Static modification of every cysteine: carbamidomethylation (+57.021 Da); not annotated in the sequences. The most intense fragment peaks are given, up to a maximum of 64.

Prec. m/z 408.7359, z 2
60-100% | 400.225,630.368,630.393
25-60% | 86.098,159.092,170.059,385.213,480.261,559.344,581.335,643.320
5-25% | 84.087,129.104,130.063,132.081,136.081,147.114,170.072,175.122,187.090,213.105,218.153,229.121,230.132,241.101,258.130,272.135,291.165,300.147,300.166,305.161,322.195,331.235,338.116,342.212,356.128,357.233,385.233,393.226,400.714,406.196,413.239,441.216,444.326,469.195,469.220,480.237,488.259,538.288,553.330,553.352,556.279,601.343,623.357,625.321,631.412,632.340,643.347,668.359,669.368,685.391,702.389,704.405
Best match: WADILAK (secure, 99%)
Chemical formula: C39H61N9O10
Theoretical neutral mass: 815.4541 Da
Precursor mass error: +3.8 ppm
Intensity explained: 33%
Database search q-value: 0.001
From protein: Matrix-remodeling-associated protein 5 (MXRA5, Q9NR99)
Position in protein: 783-789
Taxon: Homo sapiens
Neutral mass: 815.457 Da
Ions assigned: 147.11: y1, 218.15: y2, 331.24: y3, 444.33: y4, 559.34: y5, 630.39: y6, 258.13: b2, 129.10: y1-H2O, 230.13: a2, 400.23: p-NH3^2, 86.10: Imm-L/I, 159.09: Imm-W

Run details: The sample originates from Homo sapiens. The sample was digested using trypsin. Tandem mass spectra were obtained on TripleTOF 5600.